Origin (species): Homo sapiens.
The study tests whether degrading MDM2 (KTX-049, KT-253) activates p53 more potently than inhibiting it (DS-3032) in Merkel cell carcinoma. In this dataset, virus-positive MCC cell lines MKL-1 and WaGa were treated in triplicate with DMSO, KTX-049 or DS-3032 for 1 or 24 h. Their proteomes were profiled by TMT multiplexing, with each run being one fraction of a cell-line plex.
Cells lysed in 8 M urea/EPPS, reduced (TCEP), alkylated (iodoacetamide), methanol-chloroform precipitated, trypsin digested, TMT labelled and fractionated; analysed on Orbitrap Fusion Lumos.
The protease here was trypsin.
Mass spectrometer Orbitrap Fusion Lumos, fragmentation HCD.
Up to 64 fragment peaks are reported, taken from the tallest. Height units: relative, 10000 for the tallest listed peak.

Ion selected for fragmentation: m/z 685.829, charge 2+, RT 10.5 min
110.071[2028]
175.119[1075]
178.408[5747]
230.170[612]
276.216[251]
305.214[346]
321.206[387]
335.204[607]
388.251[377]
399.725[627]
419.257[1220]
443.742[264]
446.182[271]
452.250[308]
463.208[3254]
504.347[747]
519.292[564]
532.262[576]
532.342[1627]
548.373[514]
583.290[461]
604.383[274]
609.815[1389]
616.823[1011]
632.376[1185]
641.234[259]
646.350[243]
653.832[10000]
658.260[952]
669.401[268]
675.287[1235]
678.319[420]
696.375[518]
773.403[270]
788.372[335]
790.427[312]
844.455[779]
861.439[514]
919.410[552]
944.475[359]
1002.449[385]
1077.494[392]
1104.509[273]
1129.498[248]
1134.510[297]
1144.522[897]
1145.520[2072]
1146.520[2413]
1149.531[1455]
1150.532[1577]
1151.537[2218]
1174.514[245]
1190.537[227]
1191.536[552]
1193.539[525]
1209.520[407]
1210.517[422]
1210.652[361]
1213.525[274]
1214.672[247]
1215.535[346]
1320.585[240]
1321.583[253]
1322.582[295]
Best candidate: (tmtpro)-M(ox)MIPDC(cam)QR
Certainty: near certain
Modifications: a TMTpro tag on the N-terminus, oxidation on M1 and carbamidomethylation on C6
Elemental formula: C49[13C]7H96N14[15N]2O17S3
Explained intensity: 37%
Backbone bonds with an ion: 5 of 7
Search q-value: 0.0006
Organism: Homo sapiens
Neutral mass: 1369.643 Da
Residues the ladder does not order: P4-D5, C6-Q7
Fragment annotation: 175.12 [y(1)], 305.21 [cleaved tag], 446.18 [y(3)-NH3], 452.25 [b(1)], 463.21 [y(3)], 519.29 [b(2)-CH4SO], 583.29 [b(2)], 632.38 [b(3)-CH4SO], 653.83 [precursor-CH4SO++], 658.26 [y(5)-NH3], 675.29 [y(5)], 696.38 [b(3)], 788.37 [y(6)], 844.46 [b(5)-CH4SO], 919.41 [y(7)]